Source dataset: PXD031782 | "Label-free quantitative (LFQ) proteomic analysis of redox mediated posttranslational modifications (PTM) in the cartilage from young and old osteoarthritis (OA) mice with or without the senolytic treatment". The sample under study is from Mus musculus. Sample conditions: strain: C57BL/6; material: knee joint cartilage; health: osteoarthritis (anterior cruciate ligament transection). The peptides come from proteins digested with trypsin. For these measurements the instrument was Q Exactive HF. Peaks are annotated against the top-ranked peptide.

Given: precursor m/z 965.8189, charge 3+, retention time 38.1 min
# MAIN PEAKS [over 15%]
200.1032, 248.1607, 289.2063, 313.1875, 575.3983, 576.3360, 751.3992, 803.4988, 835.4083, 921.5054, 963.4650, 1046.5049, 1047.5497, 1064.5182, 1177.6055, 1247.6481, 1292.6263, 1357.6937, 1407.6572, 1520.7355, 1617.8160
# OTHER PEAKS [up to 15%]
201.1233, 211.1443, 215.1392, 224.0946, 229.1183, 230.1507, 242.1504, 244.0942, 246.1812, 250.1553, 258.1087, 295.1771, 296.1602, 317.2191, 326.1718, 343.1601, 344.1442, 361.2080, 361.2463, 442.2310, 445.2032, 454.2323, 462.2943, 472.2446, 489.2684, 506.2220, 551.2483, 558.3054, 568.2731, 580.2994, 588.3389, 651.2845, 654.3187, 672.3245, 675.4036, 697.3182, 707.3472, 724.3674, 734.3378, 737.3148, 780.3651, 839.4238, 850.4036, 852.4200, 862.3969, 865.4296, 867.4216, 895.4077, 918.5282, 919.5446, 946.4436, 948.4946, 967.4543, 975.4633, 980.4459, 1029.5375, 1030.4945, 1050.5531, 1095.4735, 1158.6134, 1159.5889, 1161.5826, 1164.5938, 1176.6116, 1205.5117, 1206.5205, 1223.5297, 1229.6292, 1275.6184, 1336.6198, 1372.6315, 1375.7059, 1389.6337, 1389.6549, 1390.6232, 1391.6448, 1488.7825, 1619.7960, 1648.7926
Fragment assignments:
int QA 200.10
int LD-CO 201.12
int TL 215.14
int LD 229.12
y2-H2O 230.15
int LQ 242.15
y2 248.16
int QE 258.11
b3-H2O 295.18
b3-NH3 296.16
b3 313.19
int LDD 344.14
y3 361.25
b4 442.23
y4 462.29
y5 576.34
b10-H2O++ 580.30
y6 675.40
b6 707.35
y7 803.50
b7 835.41
y8 918.53
b8-NH3 946.44
b8 963.47
b9-H2O 1046.50
b9 1064.52
b10-H2O 1159.59
y10 1176.61
b10 1177.61
y11-H2O 1229.63
y11 1247.65
b11 1292.63
y12-H2O 1357.69
y12 1375.71
b12-H2O 1389.63
b12-NH3 1390.62
b12 1407.66
y13 1488.78
b13 1520.74
b14 1648.79
Top candidate: ALQEAH(cam)QQTLDDLQAEEDKVNTLTK (70%)